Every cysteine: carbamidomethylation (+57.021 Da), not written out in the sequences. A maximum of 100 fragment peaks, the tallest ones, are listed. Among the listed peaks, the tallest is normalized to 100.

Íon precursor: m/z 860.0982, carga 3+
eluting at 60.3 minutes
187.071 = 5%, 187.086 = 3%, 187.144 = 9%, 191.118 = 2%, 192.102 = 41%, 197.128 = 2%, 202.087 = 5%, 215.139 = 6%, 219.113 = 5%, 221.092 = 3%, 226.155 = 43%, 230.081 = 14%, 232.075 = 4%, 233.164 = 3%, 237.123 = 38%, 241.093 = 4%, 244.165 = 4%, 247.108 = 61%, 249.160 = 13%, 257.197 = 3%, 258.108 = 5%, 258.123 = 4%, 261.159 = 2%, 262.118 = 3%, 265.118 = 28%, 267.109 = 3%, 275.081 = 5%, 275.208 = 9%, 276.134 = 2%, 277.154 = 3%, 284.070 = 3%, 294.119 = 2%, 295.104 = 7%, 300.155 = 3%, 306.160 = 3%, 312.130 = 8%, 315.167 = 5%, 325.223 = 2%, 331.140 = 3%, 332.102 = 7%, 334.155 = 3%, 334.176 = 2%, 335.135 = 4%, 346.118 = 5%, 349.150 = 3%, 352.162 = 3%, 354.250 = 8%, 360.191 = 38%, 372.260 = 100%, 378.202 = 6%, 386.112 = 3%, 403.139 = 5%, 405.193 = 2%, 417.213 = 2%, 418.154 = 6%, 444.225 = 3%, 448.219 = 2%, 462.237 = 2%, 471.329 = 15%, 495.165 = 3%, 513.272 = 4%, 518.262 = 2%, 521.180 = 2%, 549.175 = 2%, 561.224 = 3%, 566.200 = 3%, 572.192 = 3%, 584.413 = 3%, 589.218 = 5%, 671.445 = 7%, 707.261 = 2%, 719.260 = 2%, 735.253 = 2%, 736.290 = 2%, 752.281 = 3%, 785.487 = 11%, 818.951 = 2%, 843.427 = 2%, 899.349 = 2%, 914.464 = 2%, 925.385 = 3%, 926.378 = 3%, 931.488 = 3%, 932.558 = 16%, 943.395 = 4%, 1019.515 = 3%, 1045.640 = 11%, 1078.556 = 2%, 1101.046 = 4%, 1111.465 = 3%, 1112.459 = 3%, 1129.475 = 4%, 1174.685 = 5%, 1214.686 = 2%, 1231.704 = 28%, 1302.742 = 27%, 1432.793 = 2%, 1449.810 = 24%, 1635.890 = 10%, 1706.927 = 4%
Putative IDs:
1. YTLYGNCAWFAGELFNSLVPKK - confident
Monoisotopic mass: 2577.2726 Da | Mass error: +0.1 ppm | Protein: Extracellular protein (VSAL_II0252, B6EQM9) | Protein positions: 174-195 | Taxon: Aliivibrio salmonicida | Measured neutral mass: 2577.273 Da
Identified fragments:
y3 372.260
b2-H2O 247.108
PK internal 226.155
a2 237.123
b3-H2O 360.191
y11 1231.704
b2 265.118
y12 1302.742
y13 1449.810
y8 932.558
y4 471.329
LY-CO internal 249.160
y9 1045.640
y7 785.487
y14 1635.890
TL-CO internal 187.144
y2 275.208
y3-H2O 354.250
y6 671.445
GNC internal 332.102
b3 378.202
TL internal 215.139
CAW internal 418.154
GNCA internal 403.139
FA internal 219.113
AGE internal 258.108
NSL internal 315.167
y10 1174.685
NC internal 275.081
NCA internal 346.118
GE internal 187.071
YGN internal 335.135
CA internal 232.075
AW internal 258.123
y15 1706.927
b9 1129.475
y19++ 1101.046
b8 943.395
FN internal 262.118
b8-NH3 926.378
LY internal 277.154
WF-CO internal 306.160
y18++ 1019.515
b8-H2O 925.385
GEL internal 300.155
b9-NH3 1112.459
FNS-H2O internal 331.140
YGNC internal 495.165
YG internal 221.092
y5 584.413
b9-H2O 1111.465
LF-CO internal 233.164
y2-H2O 257.197
FNS internal 349.150
WF internal 334.155
LYGN internal 448.219
FAG internal 276.134
FA-CO internal 191.118
VP internal 197.128
LYG internal 334.176
y13-NH3 1432.793
LF internal 261.159
y11-NH3 1214.686
VPK internal 325.223
AWF internal 405.193
LFNS internal 462.237

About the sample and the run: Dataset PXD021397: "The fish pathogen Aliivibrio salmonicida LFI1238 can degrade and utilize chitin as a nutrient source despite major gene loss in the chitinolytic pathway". Sample source (organism): Aliivibrio salmonicida LFI1238. Cultures in minimal medium with 1% beta-chitin harvested at mid-exponential phase; supernatant, pellet and chitin-bound fractions; BugBuster lysis, TCA precipitation, short SDS-gel cleanup, in-gel trypsin digestion, C18 ZipTip; label-free LC-MS/MS on Q Exactive. Sample details: strain: LFI1238; medium: minimal medium with 1% beta-chitin as sole carbon source; time: mid-exponential phase. The proteins underwent trypsin digestion. Fragmentation was carried out by HCD, with Q Exactive as the instrument.